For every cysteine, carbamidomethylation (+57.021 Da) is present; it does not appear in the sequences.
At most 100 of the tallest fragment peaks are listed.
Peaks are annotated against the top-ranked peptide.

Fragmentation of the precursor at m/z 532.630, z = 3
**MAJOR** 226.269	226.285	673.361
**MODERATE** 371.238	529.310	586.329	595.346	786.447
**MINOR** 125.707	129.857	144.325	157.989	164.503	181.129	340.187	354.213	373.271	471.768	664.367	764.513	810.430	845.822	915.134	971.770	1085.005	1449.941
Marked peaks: 371.24 y3 | 529.31 y5 | 586.33 y6 | 673.36 y7 | 786.45 y8 | 340.19 b3 | 595.35 b6 | 810.43 b8 | 354.21 y3-17 | 664.37 b7-18
Leading candidate: LPELAASQLSGSAPVR (probable)
Explained intensity: 41%
Backbone bonds with an ion: 7 of 15
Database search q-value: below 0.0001
Protein's organism: Chlamydomonas reinhardtii
Order not shown by the fragments: L1-E3, L4-A6, S7-Q8, S12-A13, P14-R16

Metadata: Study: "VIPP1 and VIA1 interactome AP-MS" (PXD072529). Species listed for the study: Synechocystis sp. PCC 6803 and Chlamydomonas reinhardtii. The study identifies interaction partners of the chloroplast protein VIA1 and the thylakoid remodelling factor VIPP1, using FLAG and anti-VIPP1 co-immunoprecipitation with mass spectrometry in Chlamydomonas reinhardtii under standard and high light, in wild type and via1 backgrounds, with bead-only or untagged controls. A FLAG IP of a tagged VIA1 ortholog in Synechocystis sp. PCC 6803 tests conservation. Sample details: extract: co-immunoprecipitation eluate, in-gel trypsin digest. Protease for the digest: trypsin. Fragmentation = HCD.